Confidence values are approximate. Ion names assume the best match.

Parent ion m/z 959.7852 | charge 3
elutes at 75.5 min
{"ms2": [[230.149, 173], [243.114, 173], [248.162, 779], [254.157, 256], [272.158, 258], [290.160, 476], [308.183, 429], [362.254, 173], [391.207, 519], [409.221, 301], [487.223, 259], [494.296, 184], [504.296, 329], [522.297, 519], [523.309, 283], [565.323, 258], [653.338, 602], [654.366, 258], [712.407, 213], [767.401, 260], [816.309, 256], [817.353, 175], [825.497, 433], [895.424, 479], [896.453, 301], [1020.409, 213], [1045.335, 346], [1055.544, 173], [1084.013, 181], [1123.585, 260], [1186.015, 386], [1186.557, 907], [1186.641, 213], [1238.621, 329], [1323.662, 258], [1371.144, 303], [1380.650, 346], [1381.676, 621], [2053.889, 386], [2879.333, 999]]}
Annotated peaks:
- 248.16: y(2) +TK
- 712.41: y(6)
- 825.50: y(7) +L
- 1055.54: y(9) +DD
- 1323.66: y(11) +HM
- 1380.65: y(12) +G
- 409.22: b(4)
- 522.30: b(5) +I
- 653.34: b(6) +M
- 767.40: b(7) +N
- 230.15: y(2)-H2O
- 290.16: b(3)-H2O
- 391.21: b(4)-H2O
- 504.30: b(5)-H2O
Best hit: HGITIMNQIDDC[+57.0215]VGHMDDLFGFLTK (0.90)
PTMs: carbamidomethylation on C12
Formula: C125H193N33O39S3
Calculated monoisotopic mass: 2876.3296 Da

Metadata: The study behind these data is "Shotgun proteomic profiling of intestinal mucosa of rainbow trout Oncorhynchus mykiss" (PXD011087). Organism of origin: Oncorhynchus mykiss. Rainbow trout were bath-exposed to Yersinia ruckeri biotype 1 (CSF007-82) or biotype 2 (A7959-11), or mock-exposed to sterile broth, and the posterior intestinal mucosa was sampled to profile proteome changes. Pools of three fish form three biological replicates per group; these runs are the information-dependent acquisition runs at 3 days post exposure. Recorded for this sample: material: posterior intestinal mucosa; treatment: mock exposure (sterile tryptic soya broth); time: 3 days post exposure; extract: FASP tryptic digest. Enzyme: trypsin. What were the spectra measured on? TripleTOF 5600.